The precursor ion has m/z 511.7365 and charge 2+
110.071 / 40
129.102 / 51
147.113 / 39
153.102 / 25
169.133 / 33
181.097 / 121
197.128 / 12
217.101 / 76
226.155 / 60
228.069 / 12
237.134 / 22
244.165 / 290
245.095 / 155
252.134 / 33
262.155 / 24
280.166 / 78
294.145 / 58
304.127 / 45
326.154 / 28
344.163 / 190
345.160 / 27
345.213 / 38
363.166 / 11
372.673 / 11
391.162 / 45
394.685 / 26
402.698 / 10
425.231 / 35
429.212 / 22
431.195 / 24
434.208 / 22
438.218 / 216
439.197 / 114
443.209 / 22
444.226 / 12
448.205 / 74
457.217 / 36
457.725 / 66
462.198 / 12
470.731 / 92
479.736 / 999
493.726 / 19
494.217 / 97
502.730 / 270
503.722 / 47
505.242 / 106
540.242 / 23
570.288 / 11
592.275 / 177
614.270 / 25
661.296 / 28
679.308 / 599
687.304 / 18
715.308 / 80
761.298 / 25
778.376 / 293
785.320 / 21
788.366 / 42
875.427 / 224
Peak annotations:
147.113	y1 +K
244.165	y2 +P
345.213	y3 +T
505.242	y4 +C(cam)
592.275	y5 +S
679.308	y6 +S
778.376	y7 +V
875.427	y8 +P
438.218	y8^2+
245.095	b2 +M(ox)P
344.163	b3 +V
431.195	b4 +S
129.102	y1-H2O
226.155	y2-H2O
661.296	y6-H2O
429.212	y8-H2O^2+
181.097	b2-CH4SO
280.166	b3-CH4SO
326.154	b3-H2O
715.308	b7-CH4SO
761.298	b7-H2O
217.101	a2
479.736	parent-CH4SO^2+
502.730	parent-H2O^2+
169.133	internal-PV-CO
197.128	internal-PV
Assignment: M(ox)PVSSC(cam)TPK
Certainty: very strong
Chemical formula: C41H71N11O15S2
Matched intensity: 78%
Bonds covered: 8 of 8
Cleavage: one end was not made by the enzyme
Stretches of unproven order: none

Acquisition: The sample: run type: standard; material: synthetic tryptic peptide pool. The measurements used Orbitrap Fusion ETD as the mass spectrometer and HCD for fragmentation. These are synthetic peptides, not a digest.